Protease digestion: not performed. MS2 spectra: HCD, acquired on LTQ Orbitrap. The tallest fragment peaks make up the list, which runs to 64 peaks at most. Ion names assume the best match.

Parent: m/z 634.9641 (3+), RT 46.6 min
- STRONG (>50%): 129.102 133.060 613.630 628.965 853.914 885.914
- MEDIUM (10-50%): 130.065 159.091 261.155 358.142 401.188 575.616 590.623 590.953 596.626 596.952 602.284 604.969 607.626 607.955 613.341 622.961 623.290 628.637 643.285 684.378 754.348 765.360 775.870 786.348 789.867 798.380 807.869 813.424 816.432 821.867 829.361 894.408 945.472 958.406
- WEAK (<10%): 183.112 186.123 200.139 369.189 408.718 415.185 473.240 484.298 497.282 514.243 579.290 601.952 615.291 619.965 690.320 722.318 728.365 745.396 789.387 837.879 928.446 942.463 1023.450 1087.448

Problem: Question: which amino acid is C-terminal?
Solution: N = asparagine.

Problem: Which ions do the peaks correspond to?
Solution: 133.06 is y1; 159.09 is W immonium; 183.11 is a2; 200.14 is int AK; 261.16 is y2; 358.14 is b3; 408.72 is y7^2+; 415.19 is b6^2+; 473.24 is y8^2+; 484.30 is int RQAK; 514.24 is b4; 579.29 is b5-CH4SO; 613.63 is precursor-CH4SO^3+; 615.29 is a5; 643.29 is b5; 722.32 is b11^2+; 728.37 is y6-NH3; 745.40 is y6; 765.36 is b6-CH4SO; 786.35 is b12^2+; 816.43 is y7; 821.87 is b13^2+; 829.36 is b6; 837.88 is y13-H2O^2+; 885.91 is b14^2+; 894.41 is b7-CH4SO; 928.45 is y8-NH3; 945.47 is y8; 958.41 is b7; 1023.45 is b8-CH4SO; 1087.45 is b8

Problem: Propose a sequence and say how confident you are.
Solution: [-17.0265]-QVM[+15.9949]REWEEAERQAKN
Confidence: near certain, 99%
Other candidates: none close

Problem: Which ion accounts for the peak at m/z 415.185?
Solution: You are looking at b6^2+ at m/z 415.185, which corresponds to the first 6 residues (QVMREW), charge 2+.

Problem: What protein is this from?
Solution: Amyloid-beta precursor protein (APP, P05067), residues 408 to 422.

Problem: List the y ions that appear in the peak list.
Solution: y1, y2, y6, y7 and y8.

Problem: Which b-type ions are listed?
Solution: b3, b4, b5, b6, b7, b8, b11, b12, b13 and b14.